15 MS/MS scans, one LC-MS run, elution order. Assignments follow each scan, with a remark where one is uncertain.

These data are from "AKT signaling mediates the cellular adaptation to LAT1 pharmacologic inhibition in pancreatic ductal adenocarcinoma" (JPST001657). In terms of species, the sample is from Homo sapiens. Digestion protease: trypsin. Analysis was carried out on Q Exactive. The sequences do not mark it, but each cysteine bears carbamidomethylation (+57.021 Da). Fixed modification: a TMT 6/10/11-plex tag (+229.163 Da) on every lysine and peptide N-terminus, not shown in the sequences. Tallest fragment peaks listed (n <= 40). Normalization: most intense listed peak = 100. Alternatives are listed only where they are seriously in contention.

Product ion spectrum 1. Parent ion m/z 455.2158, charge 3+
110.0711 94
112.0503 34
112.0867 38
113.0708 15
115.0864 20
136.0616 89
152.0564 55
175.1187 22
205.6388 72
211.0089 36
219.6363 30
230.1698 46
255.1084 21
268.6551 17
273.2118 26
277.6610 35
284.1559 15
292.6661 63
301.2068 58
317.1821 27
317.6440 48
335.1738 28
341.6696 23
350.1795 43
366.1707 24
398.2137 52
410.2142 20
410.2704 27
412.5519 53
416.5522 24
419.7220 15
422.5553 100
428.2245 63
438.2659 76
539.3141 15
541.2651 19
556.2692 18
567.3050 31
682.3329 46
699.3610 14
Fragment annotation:
110.0711 → immonium H
112.0867 → immonium R-NH3
175.1187 → y1+
219.6363 → b2++
230.1698 → tag ion
273.2118 → a1+
284.1559 → b3++
292.6661 → y5-H3PO4++
301.2068 → b1+
341.6696 → b4++
350.1795 → y6-H3PO4++
410.2704 → a2+
419.7220 → b5++
422.5553 → parent-H3PO4+++
428.2245 → y4-H3PO4+
438.2659 → b2+
539.3141 → a3+
567.3050 → b3+
682.3329 → b4+
699.3610 → y6-H3PO4+
Best candidate: AHEDRPS[Phospho]SR
Estimated probability: 55%
Lower-ranked matches: AHEDRPSS[Phospho]R, probability 40%
Too few site-determining ions to place the modification firmly.

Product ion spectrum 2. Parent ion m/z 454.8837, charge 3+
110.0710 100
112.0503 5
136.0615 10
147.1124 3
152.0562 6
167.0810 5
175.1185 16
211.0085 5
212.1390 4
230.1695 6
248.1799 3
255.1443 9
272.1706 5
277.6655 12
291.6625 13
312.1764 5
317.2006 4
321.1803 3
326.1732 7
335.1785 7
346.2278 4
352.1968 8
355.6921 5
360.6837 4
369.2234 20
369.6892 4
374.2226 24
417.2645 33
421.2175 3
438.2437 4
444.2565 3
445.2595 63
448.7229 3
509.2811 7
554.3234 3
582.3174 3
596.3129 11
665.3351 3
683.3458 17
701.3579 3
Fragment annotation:
110.0710 → immonium H
175.1185 → y1+
230.1695 → tag ion
255.1443 → y2-NH3+
272.1706 → y2+
291.6625 → b4++
317.2006 → b1+
326.1732 → b5-H2O++
335.1785 → b5++
346.2278 → a2+
352.1968 → y3-NH3+
369.2234 → y3+
369.6892 → b6-H3PO4++
374.2226 → b2+
417.2645 → a3+
438.2437 → y4-H2O+
445.2595 → b3+
448.7229 → b8-H3PO4++
509.2811 → y5-H2O+
554.3234 → a4+
582.3174 → b4+
596.3129 → y6-H3PO4+
683.3458 → y7-H3PO4+
Best candidate: SGAHSS[Phospho]ASPPR
Estimated probability: 55%
Lower-ranked matches: SGAHSSAS[Phospho]PPR, probability 40%
Too few site-determining ions to place the modification firmly.

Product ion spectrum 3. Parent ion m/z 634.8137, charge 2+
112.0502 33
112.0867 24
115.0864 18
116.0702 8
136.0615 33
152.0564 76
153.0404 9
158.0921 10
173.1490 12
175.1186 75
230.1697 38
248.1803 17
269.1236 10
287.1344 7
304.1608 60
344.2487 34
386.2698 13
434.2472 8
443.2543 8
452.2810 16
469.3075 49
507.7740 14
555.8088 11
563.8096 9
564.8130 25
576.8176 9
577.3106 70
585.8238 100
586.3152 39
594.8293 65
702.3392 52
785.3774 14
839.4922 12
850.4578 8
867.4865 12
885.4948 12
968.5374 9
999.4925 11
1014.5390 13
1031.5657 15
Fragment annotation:
112.0867 → immonium R-NH3
158.0921 → y1-NH3+
175.1186 → y1+
230.1697 → tag ion
287.1344 → y2-NH3+
304.1608 → y2+
386.2698 → b1+
434.2472 → b6-H3PO4++
469.3075 → b2-H3PO4+
585.8238 → parent-H3PO4++
702.3392 → y6+
785.3774 → y7-H3PO4+
867.4865 → b6-H3PO4+
Best candidate: RT[Phospho]PTAEER
Estimated probability: 99%

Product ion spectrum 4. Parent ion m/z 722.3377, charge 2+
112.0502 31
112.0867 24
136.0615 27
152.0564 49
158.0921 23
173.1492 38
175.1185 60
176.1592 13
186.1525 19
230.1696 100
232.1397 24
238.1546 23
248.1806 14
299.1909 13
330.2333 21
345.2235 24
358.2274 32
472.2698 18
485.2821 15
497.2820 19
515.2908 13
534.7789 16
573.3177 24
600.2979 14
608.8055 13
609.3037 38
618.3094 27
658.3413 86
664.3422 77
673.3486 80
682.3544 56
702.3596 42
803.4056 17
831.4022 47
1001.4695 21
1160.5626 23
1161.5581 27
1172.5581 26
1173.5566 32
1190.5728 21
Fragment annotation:
112.0867 → immonium R-NH3
158.0921 → y1-NH3+
175.1185 → y1+
230.1696 → tag ion
232.1397 → y2+
330.2333 → a1+
345.2235 → y3+
358.2274 → b1+
472.2698 → b2+
515.2908 → y5-H3PO4+
573.3177 → b3+
673.3486 → parent-H3PO4++
702.3596 → b4+
803.4056 → a5+
831.4022 → b5+
1001.4695 → b7-H3PO4+
Best candidate: QNTEEST[Phospho]IGR
Estimated probability: 85%
Lower-ranked matches: QNTEES[Phospho]TIGR, probability 15%
Too few site-determining ions to place the modification firmly.

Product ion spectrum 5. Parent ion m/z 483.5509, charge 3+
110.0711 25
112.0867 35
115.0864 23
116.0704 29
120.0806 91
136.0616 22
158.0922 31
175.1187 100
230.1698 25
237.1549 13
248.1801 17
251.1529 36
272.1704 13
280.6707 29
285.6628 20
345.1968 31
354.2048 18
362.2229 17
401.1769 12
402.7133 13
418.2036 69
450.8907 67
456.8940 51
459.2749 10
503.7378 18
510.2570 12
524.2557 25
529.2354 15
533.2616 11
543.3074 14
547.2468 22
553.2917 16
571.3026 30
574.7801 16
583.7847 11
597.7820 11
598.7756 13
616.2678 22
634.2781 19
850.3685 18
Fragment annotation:
112.0867 → immonium R-NH3
120.0806 → immonium F
158.0922 → y1-NH3+
175.1187 → y1+
230.1698 → tag ion
251.1529 → b2++
285.6628 → b3-H3PO4++
345.1968 → b1+
401.1769 → y4-NH3+
402.7133 → b5-H3PO4++
418.2036 → y4+
450.8907 → parent-H3PO4+++
503.7378 → y9-H3PO4++
524.2557 → b8-H3PO4++
529.2354 → y5-H2O+
547.2468 → y5+
616.2678 → y6-H2O+
634.2781 → y6+
850.3685 → y8-H3PO4+
Best candidate: DRS[Phospho]FSEGGER
Estimated probability: 80%
Lower-ranked matches: DRSFS[Phospho]EGGER, probability 20%
Too few site-determining ions to place the modification firmly.

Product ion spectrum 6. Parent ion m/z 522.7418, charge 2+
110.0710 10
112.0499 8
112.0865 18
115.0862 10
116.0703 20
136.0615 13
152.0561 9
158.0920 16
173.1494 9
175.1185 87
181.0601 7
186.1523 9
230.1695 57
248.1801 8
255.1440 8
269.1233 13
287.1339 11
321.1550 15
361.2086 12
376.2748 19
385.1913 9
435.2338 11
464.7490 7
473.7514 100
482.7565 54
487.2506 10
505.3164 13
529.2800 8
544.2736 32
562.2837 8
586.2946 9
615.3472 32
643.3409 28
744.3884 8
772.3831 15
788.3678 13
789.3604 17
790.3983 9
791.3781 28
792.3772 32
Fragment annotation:
112.0865 → immonium R-NH3
158.0920 → y1-NH3+
175.1185 → y1+
230.1695 → tag ion
287.1339 → y2-NH3+
361.2086 → b1+
473.7514 → parent-H3PO4++
487.2506 → b3-H3PO4+
529.2800 → y5-H3PO4+
544.2736 → b4-H3PO4+
586.2946 → y6-H3PO4+
643.3409 → b5-H3PO4+
772.3831 → b6-H3PO4+
Best candidate: MGS[Phospho]GVER
Estimated probability: 99%

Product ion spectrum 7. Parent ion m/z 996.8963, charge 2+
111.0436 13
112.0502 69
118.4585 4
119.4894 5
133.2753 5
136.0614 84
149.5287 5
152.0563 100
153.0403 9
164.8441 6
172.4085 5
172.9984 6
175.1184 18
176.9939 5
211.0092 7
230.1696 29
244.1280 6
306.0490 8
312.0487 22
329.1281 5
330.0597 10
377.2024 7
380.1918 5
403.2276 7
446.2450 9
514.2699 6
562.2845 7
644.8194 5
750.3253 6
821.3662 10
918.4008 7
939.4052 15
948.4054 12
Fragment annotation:
175.1184 → y1+
230.1696 → tag ion
403.2276 → y3+
446.2450 → b2+
514.2699 → y4-H2O+
750.3253 → b5+
821.3662 → b6+
918.4008 → y7+
Best candidate: SECSGASS[Phospho]PECEVER
Estimated probability: 70%
Lower-ranked matches: SECSGAS[Phospho]SPECEVER, probability 15%
Too few site-determining ions to place the modification firmly.

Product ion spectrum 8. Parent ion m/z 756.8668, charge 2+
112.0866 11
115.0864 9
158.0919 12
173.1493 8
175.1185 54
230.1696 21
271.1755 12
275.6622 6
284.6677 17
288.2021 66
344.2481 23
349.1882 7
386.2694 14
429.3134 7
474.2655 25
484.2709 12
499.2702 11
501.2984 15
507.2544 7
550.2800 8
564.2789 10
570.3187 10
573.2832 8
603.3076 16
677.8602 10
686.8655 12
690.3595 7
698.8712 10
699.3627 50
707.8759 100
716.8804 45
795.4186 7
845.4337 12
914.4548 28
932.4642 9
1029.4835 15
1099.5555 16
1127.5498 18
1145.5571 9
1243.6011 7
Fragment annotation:
112.0866 → immonium R-NH3
158.0919 → y1-NH3+
175.1185 → y1+
230.1696 → tag ion
271.1755 → y2-NH3+
288.2021 → y2+
386.2694 → b1+
474.2655 → y4+
484.2709 → b2-NH3+
501.2984 → b2+
564.2789 → b8-H3PO4++
570.3187 → b3-H3PO4+
603.3076 → y5+
707.8759 → parent-H3PO4++
845.4337 → y7+
914.4548 → y8-H3PO4+
1029.4835 → y9-H3PO4+
1127.5498 → b8-H3PO4+
Best candidate: RDS[Phospho]LEEGELR
Estimated probability: 99%

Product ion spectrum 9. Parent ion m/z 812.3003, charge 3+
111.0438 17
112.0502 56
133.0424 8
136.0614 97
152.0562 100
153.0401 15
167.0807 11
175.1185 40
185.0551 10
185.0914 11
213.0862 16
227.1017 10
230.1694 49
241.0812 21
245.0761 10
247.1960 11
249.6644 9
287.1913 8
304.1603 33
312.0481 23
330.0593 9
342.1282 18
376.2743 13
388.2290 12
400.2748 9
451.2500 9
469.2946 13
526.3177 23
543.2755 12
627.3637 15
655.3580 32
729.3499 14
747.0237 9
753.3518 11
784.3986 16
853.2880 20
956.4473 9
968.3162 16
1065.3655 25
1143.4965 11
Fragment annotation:
133.0424 → immonium C(cam)
175.1185 → y1+
230.1694 → tag ion
287.1913 → b1+
304.1603 → y2+
342.1282 → int. DEP
400.2748 → b2+
469.2946 → b3-H3PO4+
526.3177 → b4-H3PO4+
655.3580 → b5-H3PO4+
784.3986 → b6-H3PO4+
853.2880 → y6+
968.3162 → y7+
1065.3655 → y8+
1143.4965 → b9-H3PO4+
Best candidate: GLS[Phospho]GEEEDDEPDCCNDER
Estimated probability: 99%

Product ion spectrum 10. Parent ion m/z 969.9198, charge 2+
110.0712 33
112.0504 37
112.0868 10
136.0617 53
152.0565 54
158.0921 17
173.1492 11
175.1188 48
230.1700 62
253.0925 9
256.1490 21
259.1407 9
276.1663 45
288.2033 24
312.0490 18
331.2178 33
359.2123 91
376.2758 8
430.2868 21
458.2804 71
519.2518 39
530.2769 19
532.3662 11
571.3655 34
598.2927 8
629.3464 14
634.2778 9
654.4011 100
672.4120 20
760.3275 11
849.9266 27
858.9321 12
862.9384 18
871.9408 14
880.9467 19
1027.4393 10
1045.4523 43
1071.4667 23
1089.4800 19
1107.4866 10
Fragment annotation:
112.0868 → immonium R-NH3
158.0921 → y1-NH3+
175.1188 → y1+
230.1700 → tag ion
259.1407 → y2-NH3+
276.1663 → y2+
331.2178 → a1+
359.2123 → b1+
430.2868 → a2+
458.2804 → b2+
519.2518 → y4+
571.3655 → b3+
634.2778 → y5+
654.4011 → b4-H3PO4+
1089.4800 → y10-H3PO4+
Best candidate: EVLT[Phospho]PTS[Phospho]TSDNETR
Estimated probability: 20%
Lower-ranked matches: EVLT[Phospho]PTSTS[Phospho]DNETR, probability 20%; EVLT[Phospho]PT[Phospho]STSDNETR, probability 15%; EVLT[Phospho]PTST[Phospho]SDNETR, probability 10%; other, probability 35%
Too few site-determining ions to place the modification firmly.

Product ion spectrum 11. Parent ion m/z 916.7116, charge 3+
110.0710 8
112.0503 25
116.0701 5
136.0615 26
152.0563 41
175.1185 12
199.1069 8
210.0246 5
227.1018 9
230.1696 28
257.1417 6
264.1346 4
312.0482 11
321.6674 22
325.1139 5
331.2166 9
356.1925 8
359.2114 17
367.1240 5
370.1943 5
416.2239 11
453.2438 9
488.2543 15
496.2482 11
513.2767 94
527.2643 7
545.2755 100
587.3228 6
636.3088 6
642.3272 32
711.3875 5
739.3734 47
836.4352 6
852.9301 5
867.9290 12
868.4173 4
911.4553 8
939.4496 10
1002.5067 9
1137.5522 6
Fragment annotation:
175.1185 → y1+
199.1069 → int. EP-CO
227.1018 → int. EP
230.1696 → tag ion
257.1417 → y5++
331.2166 → a1+
359.2114 → b1+
416.2239 → y4+
488.2543 → b2+
496.2482 → y5-NH3+
513.2767 → y5+
527.2643 → b3-H2O+
545.2755 → b3+
642.3272 → b4+
711.3875 → a5+
739.3734 → b5+
836.4352 → b6+
868.4173 → y8+
939.4496 → y9+
1002.5067 → b8-H3PO4+
Best candidate: EEGPPPPS[Phospho]PDGASS[Phospho]DAEPEPPSGR
Estimated probability: 55%
Lower-ranked matches: EEGPPPPS[Phospho]PDGAS[Phospho]SDAEPEPPSGR, probability 40%
Too few site-determining ions to place the modification firmly.

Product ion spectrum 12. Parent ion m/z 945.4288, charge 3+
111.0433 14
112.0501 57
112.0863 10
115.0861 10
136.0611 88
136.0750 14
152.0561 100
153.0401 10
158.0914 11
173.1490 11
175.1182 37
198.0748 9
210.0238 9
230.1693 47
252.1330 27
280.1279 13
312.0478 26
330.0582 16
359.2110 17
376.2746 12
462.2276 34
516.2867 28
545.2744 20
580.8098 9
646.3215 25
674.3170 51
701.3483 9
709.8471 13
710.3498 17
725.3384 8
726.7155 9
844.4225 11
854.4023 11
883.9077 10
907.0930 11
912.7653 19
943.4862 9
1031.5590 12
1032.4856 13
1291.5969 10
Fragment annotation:
112.0863 → immonium R-NH3
136.0750 → immonium Y
158.0914 → y1-NH3+
175.1182 → y1+
230.1693 → tag ion
280.1279 → y5-H2O++
359.2110 → b1+
462.2276 → y4+
516.2867 → y7++
545.2744 → b3+
580.8098 → y8++
646.3215 → a4+
674.3170 → b4+
709.8471 → y10++
710.3498 → y10++ isotope
854.4023 → b6-H3PO4+
912.7653 → parent-H3PO4+++
1031.5590 → y7+
Best candidate: EGEEPT[Phospho]VYSDEEEPKDESAR
Estimated probability: 45%
Lower-ranked matches: EGEEPTVY[Phospho]SDEEEPKDESAR, probability 25%; EGEEPTVYS[Phospho]DEEEPKDESAR, probability 15%
Too few site-determining ions to place the modification firmly.

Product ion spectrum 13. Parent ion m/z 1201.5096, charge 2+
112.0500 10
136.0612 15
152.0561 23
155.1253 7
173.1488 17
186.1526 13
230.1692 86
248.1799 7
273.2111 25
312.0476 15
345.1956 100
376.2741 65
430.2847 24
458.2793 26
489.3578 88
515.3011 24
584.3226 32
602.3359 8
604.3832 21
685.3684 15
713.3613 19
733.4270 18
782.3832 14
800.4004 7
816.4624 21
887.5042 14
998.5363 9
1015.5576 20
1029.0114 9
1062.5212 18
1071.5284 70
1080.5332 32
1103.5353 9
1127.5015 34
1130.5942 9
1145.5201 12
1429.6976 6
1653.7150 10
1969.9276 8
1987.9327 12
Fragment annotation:
230.1692 → tag ion
345.1956 → b1+
376.2741 → y1+
430.2847 → a2+
458.2793 → b2+
489.3578 → y2+
515.3011 → b3+
584.3226 → b4-H2O+
602.3359 → b4+
604.3832 → y3+
713.3613 → b5-H2O+
733.4270 → y4+
800.4004 → b6-H3PO4+
816.4624 → y5-CH4SO+
887.5042 → y6-CH4SO+
1015.5576 → y7-CH4SO+
1062.5212 → y7-NH3+
Best candidate: DIGSES[Phospho]T[Phospho]EDQAM[Oxidation]EDIK
Estimated probability: 85%
Lower-ranked matches: DIGS[Phospho]EST[Phospho]EDQAM[Oxidation]EDIK, probability 10%
Too few site-determining ions to place the modification firmly.

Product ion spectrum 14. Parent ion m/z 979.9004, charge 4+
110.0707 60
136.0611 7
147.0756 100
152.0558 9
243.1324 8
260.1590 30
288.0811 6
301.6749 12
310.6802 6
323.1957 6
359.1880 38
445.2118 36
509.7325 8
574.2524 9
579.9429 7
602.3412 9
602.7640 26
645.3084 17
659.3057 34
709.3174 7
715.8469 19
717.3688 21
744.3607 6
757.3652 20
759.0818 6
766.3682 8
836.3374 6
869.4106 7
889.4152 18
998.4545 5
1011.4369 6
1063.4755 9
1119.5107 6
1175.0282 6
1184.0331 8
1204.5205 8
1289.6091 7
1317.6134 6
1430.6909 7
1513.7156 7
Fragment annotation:
110.0707 → immonium H
147.0756 → y1+
243.1324 → y2-NH3+
260.1590 → y2+
288.0811 → int. DDG
301.6749 → b3++
359.1880 → b4++
445.2118 → b6++
509.7325 → b7++
574.2524 → b8++
602.3412 → b3+
602.7640 → b9++
659.3057 → b10++
715.8469 → b11++
717.3688 → b4+
757.3652 → b5-NH3+
869.4106 → b14-H3PO4++
889.4152 → b6+
998.4545 → b16-H3PO4++
1119.5107 → b18-H3PO4++
1184.0331 → b19-H3PO4++
1204.5205 → b9+
1289.6091 → a10+
1317.6134 → b10+
1430.6909 → b11+
1513.7156 → b12-H3PO4+
Best candidate: TRDDGDEEGLLT[Phospho]HSEEELEHS[Phospho]QDTDADDGALQ
Estimated probability: 30%
Lower-ranked matches: TRDDGDEEGLLT[Phospho]HSEEELEHSQDT[Phospho]DADDGALQ, probability 25%; TRDDGDEEGLLTHS[Phospho]EEELEHS[Phospho]QDTDADDGALQ, probability 15%; TRDDGDEEGLLTHS[Phospho]EEELEHSQDT[Phospho]DADDGALQ, probability 15%
Too few site-determining ions to place the modification firmly.

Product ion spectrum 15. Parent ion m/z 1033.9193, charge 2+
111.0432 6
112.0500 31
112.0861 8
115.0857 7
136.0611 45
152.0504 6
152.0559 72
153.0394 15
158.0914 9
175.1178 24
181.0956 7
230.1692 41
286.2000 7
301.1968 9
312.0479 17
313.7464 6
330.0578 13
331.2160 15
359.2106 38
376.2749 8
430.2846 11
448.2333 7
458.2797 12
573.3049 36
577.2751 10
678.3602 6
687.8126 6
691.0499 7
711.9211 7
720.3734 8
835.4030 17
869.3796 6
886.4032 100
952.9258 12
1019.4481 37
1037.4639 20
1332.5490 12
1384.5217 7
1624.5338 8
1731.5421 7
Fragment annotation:
112.0861 → immonium R-NH3
158.0914 → y1-NH3+
175.1178 → y1+
230.1692 → tag ion
331.2160 → a1+
359.2106 → b1+
430.2846 → a2+
448.2333 → y3+
458.2797 → b2+
573.3049 → b3+
577.2751 → y4+
720.3734 → b4+
835.4030 → b5+
886.4032 → y7-CH4SO+
1019.4481 → b7-H3PO4+
Best candidate: EVDFDS[Phospho]DPM[Oxidation]EECLR
Estimated probability: 99%